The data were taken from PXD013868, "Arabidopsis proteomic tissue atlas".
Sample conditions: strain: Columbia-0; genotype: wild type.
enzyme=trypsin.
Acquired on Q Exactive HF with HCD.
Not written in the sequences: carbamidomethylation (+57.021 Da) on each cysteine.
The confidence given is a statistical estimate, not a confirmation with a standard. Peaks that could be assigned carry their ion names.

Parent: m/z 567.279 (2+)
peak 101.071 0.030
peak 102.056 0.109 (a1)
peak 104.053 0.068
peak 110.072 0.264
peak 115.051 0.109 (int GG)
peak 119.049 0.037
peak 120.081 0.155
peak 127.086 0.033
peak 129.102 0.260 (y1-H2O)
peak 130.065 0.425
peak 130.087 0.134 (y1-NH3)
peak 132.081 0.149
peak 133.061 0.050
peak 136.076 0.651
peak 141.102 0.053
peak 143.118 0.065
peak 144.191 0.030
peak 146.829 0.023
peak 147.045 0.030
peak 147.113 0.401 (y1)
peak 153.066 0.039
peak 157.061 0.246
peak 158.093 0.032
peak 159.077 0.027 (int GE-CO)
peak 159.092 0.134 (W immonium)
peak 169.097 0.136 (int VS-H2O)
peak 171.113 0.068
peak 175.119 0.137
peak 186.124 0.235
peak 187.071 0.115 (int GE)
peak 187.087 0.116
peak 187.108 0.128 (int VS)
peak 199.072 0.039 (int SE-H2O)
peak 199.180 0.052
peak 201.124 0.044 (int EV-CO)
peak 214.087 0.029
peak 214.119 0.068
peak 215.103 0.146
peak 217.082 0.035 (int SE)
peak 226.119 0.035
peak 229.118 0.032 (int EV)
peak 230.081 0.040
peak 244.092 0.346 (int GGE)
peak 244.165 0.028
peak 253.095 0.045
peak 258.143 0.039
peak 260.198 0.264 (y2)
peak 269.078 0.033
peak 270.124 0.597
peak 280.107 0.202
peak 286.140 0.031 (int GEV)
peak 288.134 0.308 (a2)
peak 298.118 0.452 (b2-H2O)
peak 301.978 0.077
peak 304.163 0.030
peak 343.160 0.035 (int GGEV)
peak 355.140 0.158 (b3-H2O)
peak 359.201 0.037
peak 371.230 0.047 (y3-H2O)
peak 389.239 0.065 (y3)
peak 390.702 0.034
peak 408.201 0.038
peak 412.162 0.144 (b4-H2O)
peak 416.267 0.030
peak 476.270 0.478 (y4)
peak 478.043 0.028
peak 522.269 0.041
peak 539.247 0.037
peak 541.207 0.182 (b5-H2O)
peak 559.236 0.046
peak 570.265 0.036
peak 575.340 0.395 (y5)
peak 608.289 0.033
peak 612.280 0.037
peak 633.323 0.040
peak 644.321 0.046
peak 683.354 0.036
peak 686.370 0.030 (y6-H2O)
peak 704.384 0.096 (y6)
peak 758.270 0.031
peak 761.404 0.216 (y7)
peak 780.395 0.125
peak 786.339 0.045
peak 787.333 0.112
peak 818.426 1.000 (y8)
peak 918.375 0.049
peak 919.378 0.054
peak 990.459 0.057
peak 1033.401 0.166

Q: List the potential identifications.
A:
* EWGGEVSEIK: 0.99

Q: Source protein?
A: Protein DETOXIFICATION 29 (DTX29, Q38956), residues 487 to 496; the same sequence is also encoded elsewhere (other genes: 4).

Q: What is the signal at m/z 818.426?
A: The peak at m/z 818.426 is the ion y8, which here means the last 8 residues (GGEVSEIK), charge 1+.

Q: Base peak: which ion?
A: m/z 818.426 is identified as y8, representing the last 8 residues (GGEVSEIK), charge 1+.

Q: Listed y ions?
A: y1, y2, y3, y4, y5, y6, y7 and y8.